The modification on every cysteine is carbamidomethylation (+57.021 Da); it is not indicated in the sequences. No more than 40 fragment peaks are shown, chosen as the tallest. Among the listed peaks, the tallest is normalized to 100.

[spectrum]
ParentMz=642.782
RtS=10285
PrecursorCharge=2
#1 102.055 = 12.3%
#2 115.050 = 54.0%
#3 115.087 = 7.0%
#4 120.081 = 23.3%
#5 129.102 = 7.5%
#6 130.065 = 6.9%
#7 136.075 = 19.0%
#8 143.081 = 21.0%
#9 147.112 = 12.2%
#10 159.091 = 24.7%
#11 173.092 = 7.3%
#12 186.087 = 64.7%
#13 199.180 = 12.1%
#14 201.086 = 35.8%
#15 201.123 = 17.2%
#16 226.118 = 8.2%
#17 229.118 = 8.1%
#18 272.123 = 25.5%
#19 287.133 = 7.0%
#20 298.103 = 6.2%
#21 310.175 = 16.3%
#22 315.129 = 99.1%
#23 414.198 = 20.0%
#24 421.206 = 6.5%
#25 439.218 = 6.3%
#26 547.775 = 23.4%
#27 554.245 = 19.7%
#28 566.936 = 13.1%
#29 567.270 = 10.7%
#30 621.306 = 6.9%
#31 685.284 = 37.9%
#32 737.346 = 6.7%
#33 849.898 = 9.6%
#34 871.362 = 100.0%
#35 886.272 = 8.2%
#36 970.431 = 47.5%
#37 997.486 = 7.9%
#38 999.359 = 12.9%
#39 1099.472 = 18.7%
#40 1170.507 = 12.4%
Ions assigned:
147.112 → y1 +K
310.175 → y2 +Y
439.218 → y3 +E
554.245 → y4 +D
685.284 → y5 +M
871.362 → y6 +W
970.431 → y7 +V
1099.472 → y8 +E
1170.507 → y9 +A
115.050 → b1 +[Carbamyl]-A
186.087 → b2 +A
315.129 → b3 +E
414.198 → b4 +V
129.102 → y1-H2O
421.206 → y3-H2O
287.133 → a3
173.092 → int. AE-CO
201.086 → int. AE
201.123 → int. EV-CO
229.118 → int. EV
102.055 → immonium E
136.075 → immonium Y
159.091 → immonium W
Likeliest peptide: [Carbamyl]-AAEVWMDEYK
Confidence: 99%
Chemical formula: C57H81N13O19S | Calculated mass: 1283.5492 Da | Cleavages seen: 9 of 9 | Measured neutral mass: 1283.549 Da

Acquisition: The sample comes from Homo sapiens. Sample conditions: material: cells; strain: 143B.TK- and its rho0 derivative (mixed); method: SILAC labelling, Q Exactive; silac mix: rho0 cells versus parental 143B.TK- cells; fraction: pH 3. The digesting enzyme was trypsin. Fragment ions were generated by HCD.